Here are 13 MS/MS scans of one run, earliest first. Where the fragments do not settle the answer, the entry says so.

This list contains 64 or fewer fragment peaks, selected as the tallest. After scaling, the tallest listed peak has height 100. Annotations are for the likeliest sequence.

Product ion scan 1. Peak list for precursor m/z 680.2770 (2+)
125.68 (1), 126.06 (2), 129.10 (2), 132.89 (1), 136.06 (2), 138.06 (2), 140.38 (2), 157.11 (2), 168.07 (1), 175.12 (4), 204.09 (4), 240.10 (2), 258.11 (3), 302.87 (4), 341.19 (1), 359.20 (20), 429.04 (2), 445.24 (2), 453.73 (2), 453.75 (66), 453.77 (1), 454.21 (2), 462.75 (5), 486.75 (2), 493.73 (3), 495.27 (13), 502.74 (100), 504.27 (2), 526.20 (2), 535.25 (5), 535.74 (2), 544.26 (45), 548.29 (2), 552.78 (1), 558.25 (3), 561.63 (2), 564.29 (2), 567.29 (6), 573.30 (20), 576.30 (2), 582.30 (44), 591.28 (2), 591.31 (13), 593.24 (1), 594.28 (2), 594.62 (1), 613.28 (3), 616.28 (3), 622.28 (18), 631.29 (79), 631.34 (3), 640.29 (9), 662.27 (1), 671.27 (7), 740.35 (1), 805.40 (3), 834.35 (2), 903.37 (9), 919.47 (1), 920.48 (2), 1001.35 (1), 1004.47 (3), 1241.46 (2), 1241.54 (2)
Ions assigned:
175.12 → y1
359.20 → y3
526.20 → y4
454.21 → y7^2
1004.47 → y8
502.74 → y8^2
593.24 → y9^2
834.35 → b7
1001.35 → b8
157.11 → y1-H2O
341.19 → y3-H2O
453.75 → y8-H3PO4^2
493.73 → y8-H2O^2
544.26 → y9-H3PO4^2
258.11 → b3-H3PO4
903.37 → b8-H3PO4
631.29 → p-H3PO4^2
671.27 → p-H2O^2
Candidate sequences:
1. SST[+79.9663]PPRQS[+79.9663]PSR | fairly high
Mods: phosphorylation on T3 and phosphorylation on S8

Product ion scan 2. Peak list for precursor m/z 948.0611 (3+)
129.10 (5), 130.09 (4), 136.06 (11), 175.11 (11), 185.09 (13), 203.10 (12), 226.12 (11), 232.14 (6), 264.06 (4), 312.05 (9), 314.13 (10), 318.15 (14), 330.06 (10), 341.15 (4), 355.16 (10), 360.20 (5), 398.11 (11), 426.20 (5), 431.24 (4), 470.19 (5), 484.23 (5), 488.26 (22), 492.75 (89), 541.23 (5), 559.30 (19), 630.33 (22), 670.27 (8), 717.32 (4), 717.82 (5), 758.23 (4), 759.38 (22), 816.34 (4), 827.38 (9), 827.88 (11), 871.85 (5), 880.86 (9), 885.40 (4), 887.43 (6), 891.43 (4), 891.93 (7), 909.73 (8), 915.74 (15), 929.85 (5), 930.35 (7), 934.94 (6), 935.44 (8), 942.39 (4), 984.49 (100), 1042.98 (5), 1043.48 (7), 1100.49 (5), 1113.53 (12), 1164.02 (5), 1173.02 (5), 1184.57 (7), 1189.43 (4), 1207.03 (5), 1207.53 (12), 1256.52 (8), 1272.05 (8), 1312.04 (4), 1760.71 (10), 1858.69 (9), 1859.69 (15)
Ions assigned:
232.14 → y2
360.20 → y3
431.24 → y4
488.26 → y5
559.30 → y6
630.33 → y7
759.38 → y8
887.43 → y9
984.49 → y10
492.75 → y10^2
1113.53 → y11
1184.57 → y12
827.38 → y16^2
891.43 → y17^2
934.94 → y18^2
1042.98 → y20^2
1100.49 → y21^2
203.10 → b2
758.23 → b7
1189.43 → b11
1858.69 → b17
929.85 → b17^2
484.23 → y10-NH3^2
1164.02 → y23-NH3^2
1207.03 → y24-H3PO4^2
1312.04 → y25-NH3^2
185.09 → b2-H2O
314.13 → b3-H2O
816.34 → b16-H3PO4^2
1760.71 → b17-H3PO4
880.86 → b17-H3PO4^2
175.11 → a2
942.39 → p-NH3^3
226.12 → int PQ
341.15 → int PDQ
355.16 → int EPQ
426.20 → int AEPQ
470.19 → int PDQE
541.23 → int PDQEA
670.27 → int PDQEAE
827.88 → y16^2 M+1
891.93 → y17^2 M+1
930.35 → b17^2 M+1
935.44 → y18^2 M+1
1043.48 → y20^2 M+1
1207.53 → y24-H3PO4^2 M+1
1859.69 → b17 M+1
Candidate sequences:
1. TTES[+79.9663]GSDSESKPDQEAEPQEAAGAQGR | low
2. TTESGS[+79.9663]DSESKPDQEAEPQEAAGAQGR | low
The doubt is over which residue is modified.

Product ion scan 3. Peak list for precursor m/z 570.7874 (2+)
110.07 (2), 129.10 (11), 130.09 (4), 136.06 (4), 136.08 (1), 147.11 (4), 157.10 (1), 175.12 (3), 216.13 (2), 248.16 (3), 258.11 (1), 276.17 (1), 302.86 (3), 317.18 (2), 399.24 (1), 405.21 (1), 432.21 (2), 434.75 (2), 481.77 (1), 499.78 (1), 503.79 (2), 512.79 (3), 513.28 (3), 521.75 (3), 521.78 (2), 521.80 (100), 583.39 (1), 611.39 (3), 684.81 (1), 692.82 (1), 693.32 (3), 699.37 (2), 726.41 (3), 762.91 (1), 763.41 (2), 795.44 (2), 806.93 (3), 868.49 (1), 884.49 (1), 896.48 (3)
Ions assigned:
147.11 → y1
248.16 → y2
399.24 → b3
611.39 → b5
726.41 → b6
129.10 → y1-H2O
130.09 → y1-NH3
317.18 → y3-H3PO4
432.21 → y4-H3PO4
795.44 → b7-H3PO4
896.48 → b8-H3PO4
583.39 → a5
521.80 → p-H3PO4^2
Candidate sequences:
1. RLEVLDS[+79.9663]TK | high
Mods: phosphorylation on S7

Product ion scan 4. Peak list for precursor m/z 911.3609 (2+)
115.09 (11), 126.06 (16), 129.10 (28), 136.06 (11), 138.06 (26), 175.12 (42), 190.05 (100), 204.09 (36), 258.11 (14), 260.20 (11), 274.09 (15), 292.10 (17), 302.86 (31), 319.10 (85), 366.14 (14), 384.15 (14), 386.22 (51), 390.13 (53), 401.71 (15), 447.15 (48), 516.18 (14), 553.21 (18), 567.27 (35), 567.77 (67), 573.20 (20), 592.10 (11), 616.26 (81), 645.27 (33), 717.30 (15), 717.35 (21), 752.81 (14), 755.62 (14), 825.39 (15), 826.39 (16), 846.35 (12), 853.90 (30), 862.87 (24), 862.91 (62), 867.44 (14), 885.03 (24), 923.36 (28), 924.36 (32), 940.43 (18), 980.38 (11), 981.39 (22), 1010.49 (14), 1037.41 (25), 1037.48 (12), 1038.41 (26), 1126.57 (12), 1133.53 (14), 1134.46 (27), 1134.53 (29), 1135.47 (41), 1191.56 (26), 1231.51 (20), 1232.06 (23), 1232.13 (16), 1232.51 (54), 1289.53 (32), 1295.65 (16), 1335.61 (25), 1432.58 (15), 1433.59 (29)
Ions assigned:
175.12 → y1
386.22 → y3
553.21 → y4
923.36 → y8
980.38 → y9
1037.41 → y10
1134.46 → y11
1231.51 → y12
616.26 → y12^2
1432.58 → y15
190.05 → b1
319.10 → b2
390.13 → b3
447.15 → b4
825.39 → y8-H3PO4
1133.53 → y12-H3PO4
567.27 → y12-H3PO4^2
516.18 → b5-H2O
573.20 → b6-H2O
258.11 → int EAG
924.36 → y8 M+1
1038.41 → y10 M+1
Candidate sequences:
1. [+42.0106]-M[+15.9949]EAGSGPPGGPGSES[+79.9663]PNR | high
Mods: acetylation on the N-terminus, oxidation on M1 and phosphorylation on S15

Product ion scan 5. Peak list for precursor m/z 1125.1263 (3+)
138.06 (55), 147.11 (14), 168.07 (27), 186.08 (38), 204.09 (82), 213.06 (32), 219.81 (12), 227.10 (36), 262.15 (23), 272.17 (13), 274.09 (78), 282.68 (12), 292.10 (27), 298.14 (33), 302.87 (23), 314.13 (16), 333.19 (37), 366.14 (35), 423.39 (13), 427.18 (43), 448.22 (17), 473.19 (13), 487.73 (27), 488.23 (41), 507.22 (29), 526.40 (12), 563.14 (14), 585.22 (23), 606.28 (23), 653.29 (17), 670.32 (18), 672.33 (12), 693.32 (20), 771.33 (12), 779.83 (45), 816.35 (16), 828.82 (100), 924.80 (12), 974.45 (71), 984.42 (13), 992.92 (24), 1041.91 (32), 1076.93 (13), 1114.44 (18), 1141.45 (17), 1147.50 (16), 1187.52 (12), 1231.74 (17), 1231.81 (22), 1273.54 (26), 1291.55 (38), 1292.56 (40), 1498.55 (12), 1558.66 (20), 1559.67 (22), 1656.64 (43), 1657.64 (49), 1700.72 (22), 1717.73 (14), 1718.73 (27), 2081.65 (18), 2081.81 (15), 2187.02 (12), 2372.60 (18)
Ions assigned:
262.15 → y2
333.19 → y3
448.22 → y4
606.28 → y6
693.32 → y7
974.45 → y10
487.73 → y10^2
1141.45 → y11
1656.64 → y16
828.82 → y16^2
1041.91 → y20^2
670.32 → b7
1147.50 → b12
1291.55 → b14
1717.73 → b18
1558.66 → y16-H3PO4
779.83 → y16-H3PO4^2
992.92 → y20-H3PO4^2
653.29 → b7-NH3
816.35 → b8-NH3
1273.54 → b14-H2O
298.14 → int PEA
314.13 → int SPE
427.18 → int PEAE
1292.56 → b14 M+1
1559.67 → y16-H3PO4 M+1
1657.64 → y16 M+1
1718.73 → b18 M+1
Candidate sequences:
1. QPGSTAQYDAGAGSPEAEPTDSDS[+79.9663]PPSSSADASR | fairly high
Mods: phosphorylation on S24

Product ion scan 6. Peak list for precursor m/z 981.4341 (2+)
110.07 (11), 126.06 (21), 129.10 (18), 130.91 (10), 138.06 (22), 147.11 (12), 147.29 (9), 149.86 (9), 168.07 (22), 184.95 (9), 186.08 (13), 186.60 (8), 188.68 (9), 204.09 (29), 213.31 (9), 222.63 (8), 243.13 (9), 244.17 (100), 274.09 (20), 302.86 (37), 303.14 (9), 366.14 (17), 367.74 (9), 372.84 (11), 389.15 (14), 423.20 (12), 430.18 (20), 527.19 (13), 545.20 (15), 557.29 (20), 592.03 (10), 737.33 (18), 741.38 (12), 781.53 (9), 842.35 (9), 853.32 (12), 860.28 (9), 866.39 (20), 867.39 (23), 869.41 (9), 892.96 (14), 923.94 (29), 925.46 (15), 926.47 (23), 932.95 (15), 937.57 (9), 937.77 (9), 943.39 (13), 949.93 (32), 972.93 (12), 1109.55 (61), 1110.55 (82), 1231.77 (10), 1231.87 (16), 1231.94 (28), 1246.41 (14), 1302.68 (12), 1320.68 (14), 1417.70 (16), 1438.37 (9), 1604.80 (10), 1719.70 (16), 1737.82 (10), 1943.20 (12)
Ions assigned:
147.11 → y1
244.17 → y2
557.29 → y5
741.38 → y7
925.46 → y9
1109.55 → y11
389.15 → b4
853.32 → b8
129.10 → y1-H2O
545.20 → b6-H3PO4
972.93 → p-NH3^2
1110.55 → y11 M+1
Candidate sequences:
1. M[+15.9949]GPSSS[+79.9663]PIPSPSPSPTDPK | medium
2. M[+15.9949]GPSS[+79.9663]SPIPSPSPSPTDPK | very low
The doubt is over which residue is modified.

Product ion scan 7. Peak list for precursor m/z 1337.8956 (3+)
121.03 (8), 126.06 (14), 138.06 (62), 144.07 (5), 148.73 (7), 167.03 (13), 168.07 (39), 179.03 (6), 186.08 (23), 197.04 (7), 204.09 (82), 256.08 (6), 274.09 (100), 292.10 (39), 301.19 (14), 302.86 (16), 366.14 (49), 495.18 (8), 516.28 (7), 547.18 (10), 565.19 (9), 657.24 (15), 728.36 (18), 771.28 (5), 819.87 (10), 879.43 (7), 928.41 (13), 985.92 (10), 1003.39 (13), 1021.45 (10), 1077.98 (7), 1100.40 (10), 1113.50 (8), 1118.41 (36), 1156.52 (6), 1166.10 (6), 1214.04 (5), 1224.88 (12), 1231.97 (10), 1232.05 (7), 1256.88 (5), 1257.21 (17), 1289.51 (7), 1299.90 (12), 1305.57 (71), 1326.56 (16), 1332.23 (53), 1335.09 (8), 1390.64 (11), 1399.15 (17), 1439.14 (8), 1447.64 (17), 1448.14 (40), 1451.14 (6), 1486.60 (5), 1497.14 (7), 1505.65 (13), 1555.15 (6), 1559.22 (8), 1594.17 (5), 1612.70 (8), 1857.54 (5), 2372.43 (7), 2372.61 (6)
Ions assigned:
301.19 → y3
516.28 → y5
728.36 → y7
819.87 → y16^2
1156.52 → y23^2
1447.64 → y28^2
1003.39 → b9
1118.41 → b10
1439.14 → y28-NH3^2
657.24 → b6-NH3
771.28 → b7-H2O
1100.40 → b10-H2O
1332.23 → p-NH3^3
1448.14 → y28^2 M+1
Candidate sequences:
1. EDEKGDDVDDPENQNSALADTDASGGLTKES[+79.9663]PDTNGPK | low
2. EDEKGDDVDDPENQNSALADTDASGGLT[+79.9663]KESPDTNGPK | very low
The doubt is over which residue is modified.

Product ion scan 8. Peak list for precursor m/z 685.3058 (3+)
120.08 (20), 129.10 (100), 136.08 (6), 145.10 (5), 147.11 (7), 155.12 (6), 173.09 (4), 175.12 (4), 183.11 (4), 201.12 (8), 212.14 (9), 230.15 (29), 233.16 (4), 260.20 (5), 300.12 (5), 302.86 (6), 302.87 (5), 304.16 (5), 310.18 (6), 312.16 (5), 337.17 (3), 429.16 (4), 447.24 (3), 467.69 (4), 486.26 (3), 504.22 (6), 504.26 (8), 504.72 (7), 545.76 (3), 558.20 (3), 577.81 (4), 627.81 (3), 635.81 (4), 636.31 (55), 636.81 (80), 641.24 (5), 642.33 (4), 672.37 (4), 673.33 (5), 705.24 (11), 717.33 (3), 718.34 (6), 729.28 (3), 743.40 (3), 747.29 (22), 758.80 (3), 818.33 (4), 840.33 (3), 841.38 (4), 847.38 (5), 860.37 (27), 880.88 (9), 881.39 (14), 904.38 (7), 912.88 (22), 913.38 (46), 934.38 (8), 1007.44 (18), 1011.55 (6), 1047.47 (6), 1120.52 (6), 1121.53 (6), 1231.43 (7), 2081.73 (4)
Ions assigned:
147.11 → y1
310.18 → y2
447.24 → y3
504.26 → y4
747.29 → y5
860.37 → y6
1007.44 → y7
504.22 → y7^2
1120.52 → y8
912.88 → y14^2
230.15 → b2
934.38 → b8
467.69 → b8^2
1047.47 → b9
129.10 → y1-H2O
880.88 → y14-CH4SO^2
904.38 → y14-NH3^2
212.14 → b2-H2O
300.12 → int PSD
429.16 → int PSDE
558.20 → int PSDEE
705.24 → int PSDEEM[+15.9949]
120.08 → immonium F
136.08 → immonium Y
504.72 → y7^2 M+1
881.39 → y14-CH4SO^2 M+1
913.38 → y14^2 M+1
1121.53 → y8 M+1
Candidate sequences:
1. TKPSDEEM[+15.9949]LFIY[+79.9663]GHYK | high
Mods: oxidation on M8 and phosphorylation on Y12

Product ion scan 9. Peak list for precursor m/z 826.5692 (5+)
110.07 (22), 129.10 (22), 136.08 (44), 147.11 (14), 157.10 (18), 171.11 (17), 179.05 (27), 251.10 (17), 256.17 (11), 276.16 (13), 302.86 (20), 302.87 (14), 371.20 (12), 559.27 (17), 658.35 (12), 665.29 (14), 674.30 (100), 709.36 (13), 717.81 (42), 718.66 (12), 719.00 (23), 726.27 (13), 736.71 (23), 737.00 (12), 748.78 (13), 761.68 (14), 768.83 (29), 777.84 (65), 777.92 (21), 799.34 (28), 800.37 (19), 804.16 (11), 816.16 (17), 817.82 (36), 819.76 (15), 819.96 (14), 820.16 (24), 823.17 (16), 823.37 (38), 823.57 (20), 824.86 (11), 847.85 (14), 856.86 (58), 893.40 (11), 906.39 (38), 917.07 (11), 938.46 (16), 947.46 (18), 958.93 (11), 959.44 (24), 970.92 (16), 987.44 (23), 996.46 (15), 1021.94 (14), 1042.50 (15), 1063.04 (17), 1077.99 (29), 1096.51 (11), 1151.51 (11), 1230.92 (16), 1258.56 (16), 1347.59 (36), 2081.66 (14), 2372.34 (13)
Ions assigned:
147.11 → y1
371.20 → y3
658.35 → y6
1347.59 → y12
674.30 → y12^2
717.81 → y13^2
799.34 → y14^2
856.86 → y15^2
906.39 → y16^2
970.92 → y17^2
129.10 → y1-H2O
665.29 → y12-H2O^2
824.86 → y15-CH4SO^2
847.85 → y15-H2O^2
958.93 → b18-NH3^2
987.44 → b19-NH3^2
823.17 → p-NH3^5
110.07 → immonium H
136.08 → immonium Y
823.37 → p-NH3^5 M+1
823.57 → p-NH3^5 M+2
959.44 → b18-NH3^2 M+1
Candidate sequences:
1. QS[+79.9663]PDHPTVGAGVLHITENGPTEVDYSPSDM[+15.9949]QDSSLSHK | low
2. QSPDHPT[+79.9663]VGAGVLHITENGPTEVDYSPSDM[+15.9949]QDSSLSHK | very low
The doubt is over which residue is modified.

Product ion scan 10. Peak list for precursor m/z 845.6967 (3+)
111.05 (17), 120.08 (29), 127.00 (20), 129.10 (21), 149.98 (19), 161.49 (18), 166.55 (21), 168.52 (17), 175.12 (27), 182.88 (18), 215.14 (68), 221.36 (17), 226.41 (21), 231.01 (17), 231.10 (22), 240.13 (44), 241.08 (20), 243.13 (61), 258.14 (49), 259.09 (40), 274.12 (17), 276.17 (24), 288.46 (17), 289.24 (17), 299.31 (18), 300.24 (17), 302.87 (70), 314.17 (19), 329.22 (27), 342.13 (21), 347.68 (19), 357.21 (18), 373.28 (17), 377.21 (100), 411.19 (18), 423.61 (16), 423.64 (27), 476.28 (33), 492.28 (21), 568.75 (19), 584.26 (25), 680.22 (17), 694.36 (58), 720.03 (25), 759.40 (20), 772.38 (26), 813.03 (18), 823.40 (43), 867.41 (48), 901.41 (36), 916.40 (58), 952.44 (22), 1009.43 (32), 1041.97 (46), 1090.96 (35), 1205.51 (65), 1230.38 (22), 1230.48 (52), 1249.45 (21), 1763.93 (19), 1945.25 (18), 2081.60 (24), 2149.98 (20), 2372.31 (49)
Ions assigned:
175.12 → y1
276.17 → y2
377.21 → y3
476.28 → y4
694.36 → y6
347.68 → y6^2
823.40 → y7
952.44 → y8
243.13 → b2
772.38 → b7
901.41 → b8
759.40 → y7-CH4SO
568.75 → y10-H3PO4^2
584.26 → b5-H2O
215.14 → a2
813.03 → p-H3PO4^3
314.17 → int LEA
Candidate sequences:
1. ELTEELGELEASS[+79.9663]DEEAM[+15.9949]VTTR | fairly high
2. ELTEELGELEAS[+79.9663]SDEEAM[+15.9949]VTTR | very low
The doubt is over which residue is modified.
Mods: phosphorylation on S13 and oxidation on M18

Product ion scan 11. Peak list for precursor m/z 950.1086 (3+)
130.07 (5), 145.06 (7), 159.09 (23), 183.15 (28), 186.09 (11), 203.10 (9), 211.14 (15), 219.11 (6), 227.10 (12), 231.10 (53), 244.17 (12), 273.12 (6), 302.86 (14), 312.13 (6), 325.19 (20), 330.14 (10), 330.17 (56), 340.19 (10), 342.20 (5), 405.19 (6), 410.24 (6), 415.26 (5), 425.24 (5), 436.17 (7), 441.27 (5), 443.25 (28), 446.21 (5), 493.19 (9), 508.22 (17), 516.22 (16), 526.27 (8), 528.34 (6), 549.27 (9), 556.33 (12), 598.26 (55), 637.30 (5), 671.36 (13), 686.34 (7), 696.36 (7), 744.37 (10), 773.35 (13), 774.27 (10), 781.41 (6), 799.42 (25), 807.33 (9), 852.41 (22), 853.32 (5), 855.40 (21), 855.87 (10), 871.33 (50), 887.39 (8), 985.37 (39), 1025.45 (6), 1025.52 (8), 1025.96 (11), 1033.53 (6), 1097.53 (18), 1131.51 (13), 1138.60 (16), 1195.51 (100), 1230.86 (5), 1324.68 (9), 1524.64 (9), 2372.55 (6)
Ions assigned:
244.17 → y2
774.27 → y6
871.33 → y7
436.17 → y7^2
985.37 → y8
493.19 → y8^2
1195.51 → y10
598.26 → y10^2
1524.64 → y14
855.87 → y15^2
1025.45 → y18^2
231.10 → b2
330.17 → b3
443.25 → b4
556.33 → b5
671.36 → b6
799.42 → b7
1025.52 → b9
1138.60 → b10
1324.68 → b11
773.35 → y7-H3PO4
807.33 → y7-CH4SO
853.32 → y7-H2O
887.39 → y8-H3PO4
1097.53 → y10-H3PO4
1131.51 → y10-CH4SO
549.27 → y10-H3PO4^2
425.24 → b4-H2O
781.41 → b7-H2O
203.10 → a2
415.26 → a4
528.34 → a5
145.06 → int GS
183.15 → int PI-CO
186.09 → int GQ
211.14 → int PI
227.10 → int PE
273.12 → int SGQ
325.19 → int PIN
330.14 → int GSGQ
340.19 → int PEI
342.20 → int EVL
441.27 → int VLLD
526.27 → int PEIW
159.09 → immonium W
1025.96 → y18^2 M+1
Candidate sequences:
1. TEVLLDQPEIWGSGQPINPSM[+15.9949]ES[+79.9663]PK | fairly high
Mods: oxidation on M21 and phosphorylation on S23

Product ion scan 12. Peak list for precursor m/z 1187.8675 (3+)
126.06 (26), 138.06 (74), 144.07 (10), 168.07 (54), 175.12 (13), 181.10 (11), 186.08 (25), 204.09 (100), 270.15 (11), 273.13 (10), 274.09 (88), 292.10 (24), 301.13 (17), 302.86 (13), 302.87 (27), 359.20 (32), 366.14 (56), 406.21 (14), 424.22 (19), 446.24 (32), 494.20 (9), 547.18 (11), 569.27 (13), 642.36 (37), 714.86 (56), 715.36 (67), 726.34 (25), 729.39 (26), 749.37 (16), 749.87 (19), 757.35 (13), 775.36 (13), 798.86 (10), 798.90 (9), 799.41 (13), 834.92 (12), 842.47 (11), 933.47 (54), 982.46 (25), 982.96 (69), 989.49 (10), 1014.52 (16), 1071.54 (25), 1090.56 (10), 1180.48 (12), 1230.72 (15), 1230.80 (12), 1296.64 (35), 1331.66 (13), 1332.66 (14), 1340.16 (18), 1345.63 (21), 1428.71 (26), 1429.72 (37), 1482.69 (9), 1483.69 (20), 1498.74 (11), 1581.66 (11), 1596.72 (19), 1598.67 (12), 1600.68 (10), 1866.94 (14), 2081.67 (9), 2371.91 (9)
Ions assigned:
175.12 → y1
359.20 → y3
446.24 → y4
642.36 → y6
729.39 → y7
842.47 → y8
1014.52 → y10
1071.54 → y11
1331.66 → y13
1428.71 → y14
714.86 → y14^2
982.46 → y19^2
1598.67 → b15
749.37 → y15-H3PO4^2
798.90 → y16-H3PO4^2
933.47 → y19-H3PO4^2
424.22 → b5-H3PO4
775.36 → b8-H3PO4
270.15 → int PTA
715.36 → y14^2 M+1
749.87 → y15-H3PO4^2 M+1
799.41 → y16-H3PO4^2 M+1
1332.66 → y13 M+1
1429.72 → y14 M+1
Candidate sequences:
1. SS[+79.9663]PGLYTSPGQDSLQPTAVS[+79.9663]PPYGGDISPVSPSR | very low
2. S[+79.9663]SPGLYTSPGQDSLQPTAVS[+79.9663]PPYGGDISPVSPSR | very low
3. SSPGLYTS[+79.9663]PGQDSLQPTAVS[+79.9663]PPYGGDISPVSPSR | very low
4. SSPGLYT[+79.9663]SPGQDSLQPTAVS[+79.9663]PPYGGDISPVSPSR | very low
The doubt is over which residue is modified.

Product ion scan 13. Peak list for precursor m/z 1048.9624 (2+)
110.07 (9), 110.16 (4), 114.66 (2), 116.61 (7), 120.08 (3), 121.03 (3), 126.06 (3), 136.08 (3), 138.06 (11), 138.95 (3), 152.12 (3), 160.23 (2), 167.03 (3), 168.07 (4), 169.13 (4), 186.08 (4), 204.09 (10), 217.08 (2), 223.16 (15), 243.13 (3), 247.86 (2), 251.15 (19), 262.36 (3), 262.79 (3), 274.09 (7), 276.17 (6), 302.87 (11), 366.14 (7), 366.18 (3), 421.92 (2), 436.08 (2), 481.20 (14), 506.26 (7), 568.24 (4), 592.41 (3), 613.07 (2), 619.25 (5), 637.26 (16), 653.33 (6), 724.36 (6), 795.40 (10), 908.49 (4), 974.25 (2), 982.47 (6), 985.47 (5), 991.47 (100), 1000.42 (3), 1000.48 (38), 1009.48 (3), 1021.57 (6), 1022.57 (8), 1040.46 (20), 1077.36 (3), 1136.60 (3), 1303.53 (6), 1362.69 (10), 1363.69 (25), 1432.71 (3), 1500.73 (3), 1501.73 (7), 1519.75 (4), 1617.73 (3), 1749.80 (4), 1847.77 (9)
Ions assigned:
276.17 → y2
506.26 → y4
653.33 → y5
724.36 → y6
795.40 → y7
908.49 → y8
1021.57 → y9
1136.60 → y10
1362.69 → y12
251.15 → b2
366.18 → b3
481.20 → b4
568.24 → b5
637.26 → b6-H3PO4
223.16 → a2
110.07 → immonium H
120.08 → immonium F
Candidate sequences:
1. HIDDSS[+79.9663]PEDLIAAFTETR | high
Mods: phosphorylation on S6

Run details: Organism: Homo sapiens. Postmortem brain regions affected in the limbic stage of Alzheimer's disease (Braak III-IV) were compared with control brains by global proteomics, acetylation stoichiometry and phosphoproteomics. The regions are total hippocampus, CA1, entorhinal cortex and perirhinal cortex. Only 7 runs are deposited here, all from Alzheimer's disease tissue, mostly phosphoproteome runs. Sample conditions: material: brain tissue, entorhinal cortex; clinical group: Alzheimer's disease (Braak stage III-IV); extract: Fe(III)-IMAC phosphopeptide enrichment. The digesting enzyme was trypsin. Mass spectrometer: Q Exactive HF. Fragmentation method: HCD.